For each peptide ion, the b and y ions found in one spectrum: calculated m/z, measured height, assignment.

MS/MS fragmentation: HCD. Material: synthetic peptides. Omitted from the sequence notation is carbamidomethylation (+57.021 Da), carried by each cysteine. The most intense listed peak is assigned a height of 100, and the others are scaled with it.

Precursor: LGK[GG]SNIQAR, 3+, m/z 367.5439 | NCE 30
171.113 36 b(2)
175.119 53 y(1)
244.153 6 y(4)^2+
246.156 47 y(2)
301.174 2 y(5)^2+
374.215 100 y(3)
413.251 6 b(3)
428.238 3 b(7)^2+
465.759 10 y(7)^2+
487.299 33 y(4)
494.270 10 y(8)^2+
500.283 9 b(4)
601.342 29 y(5)
614.326 17 b(5)
688.374 40 y(6)

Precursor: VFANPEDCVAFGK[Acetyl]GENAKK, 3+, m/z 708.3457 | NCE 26
147.113 2 y(1)
247.144 24 b(2)
318.181 7 b(3)
432.224 5 b(4)
460.288 1 y(4)
510.777 2 y(9)^2+
546.296 2 y(10)^2+
646.352 5 y(6)
675.845 4 y(12)^2+
733.359 5 y(13)^2+
797.880 4 y(14)^2+
816.457 2 y(7)
846.406 100 y(15)^2+
873.479 7 y(8)
903.428 32 y(16)^2+
933.377 1 b(8)
938.947 69 y(17)^2+
1012.481 12 y(18)^2+
1020.547 6 y(9)
1091.584 7 y(10)
1190.653 2 y(11)
1350.683 2 y(12)
1465.710 1 y(13)

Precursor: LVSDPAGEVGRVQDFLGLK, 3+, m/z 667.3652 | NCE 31
147.113 3 y(1)
213.160 19 b(2)
260.197 2 y(2)
300.192 2 b(3)
317.218 5 y(3)
415.219 2 b(4)
430.302 1 y(4)
577.371 7 y(5)
616.362 3 y(11)^2+
692.398 1 y(6)
709.394 7 y(13)^2+
744.912 5 y(14)^2+
793.438 96 y(15)^2+
850.952 12 y(16)^2+
894.468 100 y(17)^2+
944.002 10 y(18)^2+

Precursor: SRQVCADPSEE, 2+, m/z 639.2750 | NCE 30
148.060 16 y(1)
277.103 8 y(2)
364.135 6 y(3)
372.199 3 b(3)
409.185 5 b(7)^2+
457.711 3 b(8)^2+
461.188 44 y(4)
471.267 12 b(4)
576.215 4 y(5)
631.298 8 b(5)
702.335 14 b(6)
817.362 100 b(7)
914.415 2 b(8)
1001.447 16 b(9)
1130.490 8 b(10)

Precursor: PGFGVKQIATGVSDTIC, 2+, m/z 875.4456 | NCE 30
155.081 8 b(2)
179.048 100 y(1)
292.133 62 y(2)
302.150 6 b(3)
359.171 13 b(4)
393.180 11 y(3)
458.240 33 b(5)
508.207 3 y(4)
528.795 9 b(11)^2+
578.330 13 b(12)^2+
586.335 19 b(6)
595.239 7 y(5)
621.846 13 b(13)^2+
679.359 43 b(14)^2+
714.393 16 b(7)
729.883 41 b(15)^2+
786.425 6 b(16)^2+
827.477 37 b(8)
852.377 7 y(8)
898.515 39 b(9)
923.414 4 y(9)
999.562 27 b(10)
1056.584 16 b(11)
1155.652 42 b(12)
1242.684 11 b(13)
1292.651 3 y(12)
1357.711 13 b(14)
1458.759 16 b(15)
1571.843 6 b(16)

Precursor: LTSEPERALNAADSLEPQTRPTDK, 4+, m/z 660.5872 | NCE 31
147.113 9 y(1)
215.139 29 b(2)
262.140 3 y(2)
423.227 1 y(7)^2+
431.214 2 b(4)
442.727 2 b(8)^2+
460.240 7 y(4)
471.754 58 y(8)^2+
499.269 2 b(9)^2+
528.266 2 b(5)
536.275 9 y(9)^2+
556.291 3 b(10)^2+
591.809 2 b(11)^2+
592.817 5 y(10)^2+
616.341 4 y(5)
627.328 2 b(12)^2+
636.333 13 y(11)^2+
693.847 13 y(12)^2+
717.389 10 y(6)
729.365 8 y(13)^2+
737.045 25 y(20)^3+
764.884 4 y(14)^2+
780.059 5 y(21)^3+
793.403 2 b(22)^3+
809.070 31 y(22)^3+
821.905 7 y(15)^2+
842.753 10 y(23)^3+
845.448 5 y(7)
884.447 4 b(8)
942.500 100 y(8)
997.531 3 b(9)
1012.500 1 b(19)^2+
1071.543 19 y(9)
1105.064 3 y(20)^2+
1111.574 3 b(10)
1184.627 4 y(10)
1271.659 3 y(11)
1386.686 4 y(12)
1455.707 2 b(14)